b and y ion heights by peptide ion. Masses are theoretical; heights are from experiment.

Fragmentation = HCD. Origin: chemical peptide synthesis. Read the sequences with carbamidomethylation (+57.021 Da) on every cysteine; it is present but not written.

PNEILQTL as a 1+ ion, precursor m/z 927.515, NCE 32
132.1019;2 = y1
212.1030;25 = b2
233.1496;2 = y2
341.1456;100 = b3
361.2082;3 = y3
454.2296;67 = b4
474.2922;1 = y4
567.3137;19 = b5
587.3763;1 = y5
695.3723;8 = b6
796.4199;4 = b7

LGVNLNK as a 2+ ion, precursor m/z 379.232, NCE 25
147.1128;4 = y1
171.1128;15 = b2
261.1557;12 = y2
270.1812;2 = b3
294.1792;3 = y5^2
374.2398;7 = y3
384.2242;5 = b4
488.2827;26 = y4
587.3511;27 = y5
644.3726;100 = y6

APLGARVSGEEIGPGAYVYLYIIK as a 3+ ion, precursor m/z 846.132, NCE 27
147.1128;14 = y1
169.0972;10 = b2
187.1441;2 = y3^2
260.1969;13 = y2
282.1812;6 = b3
339.2027;5 = b4
373.2809;12 = y3
469.7563;6 = b10^2
534.2776;53 = b11^2
536.3442;21 = y4
566.3409;2 = b6
573.3339;1 = y9^2
590.8196;15 = b12^2
619.3304;23 = b13^2
649.4283;13 = y5
650.3710;100 = y11^2
665.4093;5 = b7
667.8568;5 = b14^2
678.8817;38 = y12^2
696.3675;19 = b15^2
731.8860;21 = b16^2
735.4238;6 = y13^2
752.4413;5 = b8
812.4916;47 = y6
813.4177;9 = b17^2
862.9520;6 = b18^2
911.5601;47 = y7
938.5054;15 = b10
944.4836;3 = b19^2
1001.0256;3 = b20^2
1064.0779;1 = y19^2
1067.5480;90 = b11
1074.6234;60 = y8
1082.5573;2 = b21^2
1128.1072;9 = y21^2
1145.6605;17 = y9
1180.6321;65 = b12
1184.6492;7 = y22^2
1202.6820;24 = y10
1237.6536;79 = b13
1299.7347;48 = y11
1356.7562;44 = y12
1462.7649;3 = b16
1469.8402;2 = y13